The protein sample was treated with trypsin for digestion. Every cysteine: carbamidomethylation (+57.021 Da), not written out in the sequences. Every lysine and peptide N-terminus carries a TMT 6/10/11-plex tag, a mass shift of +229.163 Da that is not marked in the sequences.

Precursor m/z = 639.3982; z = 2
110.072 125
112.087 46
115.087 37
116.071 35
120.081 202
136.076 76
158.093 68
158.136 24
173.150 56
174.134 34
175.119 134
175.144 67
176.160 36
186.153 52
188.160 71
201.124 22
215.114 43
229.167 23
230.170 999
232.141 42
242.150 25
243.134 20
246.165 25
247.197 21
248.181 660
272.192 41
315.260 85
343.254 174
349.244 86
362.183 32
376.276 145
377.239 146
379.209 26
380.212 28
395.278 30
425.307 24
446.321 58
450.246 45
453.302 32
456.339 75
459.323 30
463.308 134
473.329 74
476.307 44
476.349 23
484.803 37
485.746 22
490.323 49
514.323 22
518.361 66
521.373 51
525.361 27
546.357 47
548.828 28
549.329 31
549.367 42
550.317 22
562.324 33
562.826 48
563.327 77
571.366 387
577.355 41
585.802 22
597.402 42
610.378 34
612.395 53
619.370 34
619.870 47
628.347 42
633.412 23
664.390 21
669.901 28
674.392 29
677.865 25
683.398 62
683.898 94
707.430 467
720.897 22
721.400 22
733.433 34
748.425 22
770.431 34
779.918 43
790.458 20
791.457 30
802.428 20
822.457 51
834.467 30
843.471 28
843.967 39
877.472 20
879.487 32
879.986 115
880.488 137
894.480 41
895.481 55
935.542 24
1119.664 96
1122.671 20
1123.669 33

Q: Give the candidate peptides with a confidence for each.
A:
#1 LLDPFSK - 99%

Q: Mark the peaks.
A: 120.081 = imm F, 230.170 = tag ion, 315.260 = a1, 343.254 = b1, 376.276 = y1, 456.339 = b2, 463.308 = y2, 571.366 = b3, 610.378 = y3, 707.430 = y4, 822.457 = y5, 935.542 = y6

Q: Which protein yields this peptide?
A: Secretion protein HlyD (Synpcc7942_2368, Q31KM1), residues 236 to 242.